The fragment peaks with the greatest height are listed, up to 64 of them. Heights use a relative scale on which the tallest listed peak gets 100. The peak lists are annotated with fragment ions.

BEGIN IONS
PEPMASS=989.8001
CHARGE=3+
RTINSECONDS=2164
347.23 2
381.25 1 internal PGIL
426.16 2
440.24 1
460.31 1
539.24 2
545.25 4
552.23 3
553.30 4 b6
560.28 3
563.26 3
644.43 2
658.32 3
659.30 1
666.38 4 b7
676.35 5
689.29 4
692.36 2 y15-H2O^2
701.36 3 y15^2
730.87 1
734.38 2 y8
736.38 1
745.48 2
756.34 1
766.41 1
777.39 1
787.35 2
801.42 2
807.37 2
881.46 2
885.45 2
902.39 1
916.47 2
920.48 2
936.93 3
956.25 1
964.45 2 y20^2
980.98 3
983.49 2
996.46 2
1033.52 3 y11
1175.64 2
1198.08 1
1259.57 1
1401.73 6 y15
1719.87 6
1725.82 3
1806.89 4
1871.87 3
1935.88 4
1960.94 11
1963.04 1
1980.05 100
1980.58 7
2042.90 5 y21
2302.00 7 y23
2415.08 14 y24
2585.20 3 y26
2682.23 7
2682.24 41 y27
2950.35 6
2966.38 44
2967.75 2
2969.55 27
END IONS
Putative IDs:
* VGEPGILC[Carbamidomethyl]VDC[Carbamidomethyl]SEAGPGTLGLEAVSDSGAK, carrying a sodium ion in place of a proton (+21.982 Da) at an undetermined site: 0.40

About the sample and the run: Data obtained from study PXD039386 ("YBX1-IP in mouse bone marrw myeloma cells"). Sample origin: Mus musculus. Sample conditions: material: bone marrow myeloma cells; treatment: immunoprecipitation with anti-YBX1 antibody; extract: YBX1 immunoprecipitate, in-gel trypsin digest. Proteins were subjected to digestion with trypsin. Precursors were fragmented using CID; instrument: Q Exactive HF.